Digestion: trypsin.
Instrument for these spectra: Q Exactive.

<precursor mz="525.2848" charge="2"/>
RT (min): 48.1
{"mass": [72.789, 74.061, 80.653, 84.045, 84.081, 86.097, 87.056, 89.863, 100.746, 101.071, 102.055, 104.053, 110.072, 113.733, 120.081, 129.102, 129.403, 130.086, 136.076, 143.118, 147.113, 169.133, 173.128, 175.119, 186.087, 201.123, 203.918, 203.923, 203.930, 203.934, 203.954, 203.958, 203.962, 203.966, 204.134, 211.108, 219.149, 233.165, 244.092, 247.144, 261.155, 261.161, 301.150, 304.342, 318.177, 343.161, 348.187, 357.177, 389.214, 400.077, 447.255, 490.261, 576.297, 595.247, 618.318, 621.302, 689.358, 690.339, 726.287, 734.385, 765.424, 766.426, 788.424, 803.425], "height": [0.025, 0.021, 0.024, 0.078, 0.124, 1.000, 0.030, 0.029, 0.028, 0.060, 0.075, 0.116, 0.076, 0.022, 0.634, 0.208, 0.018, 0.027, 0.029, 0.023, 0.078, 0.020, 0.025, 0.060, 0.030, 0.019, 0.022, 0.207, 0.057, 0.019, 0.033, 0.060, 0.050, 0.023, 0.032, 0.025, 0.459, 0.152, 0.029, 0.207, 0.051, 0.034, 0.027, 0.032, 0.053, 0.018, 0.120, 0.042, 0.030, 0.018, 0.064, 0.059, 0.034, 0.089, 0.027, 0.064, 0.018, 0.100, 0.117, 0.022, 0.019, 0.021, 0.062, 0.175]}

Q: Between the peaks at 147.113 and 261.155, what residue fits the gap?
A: The separation is 114.042, consistent with asparagine (N) at residue mass 114.043.

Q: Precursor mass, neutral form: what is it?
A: Mass (neutral) 1048.555 Da, computed as (m/z − 1.00728) × 2.

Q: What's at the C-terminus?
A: Lysine (K).

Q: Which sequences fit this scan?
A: VFLNEVSNK - 0.99

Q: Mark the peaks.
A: immonium E-H2O (84.045), immonium K-NH3 (84.081), immonium L/I (86.097), immonium N (87.056), immonium E (102.055), immonium F (120.081), y1-H2O (129.102), y1-NH3 (130.086), y1 (147.113), a2 (219.149), internal FL-CO (233.165), internal NE (244.092), b2 (247.144), y2 (261.155), internal FL (261.161), internal VSN (301.150), internal NEV (343.161), y3 (348.187), internal LNE (357.177), y4 (447.255), y5 (576.297), y6 (690.339), y7 (803.425)

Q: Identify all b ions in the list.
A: b2.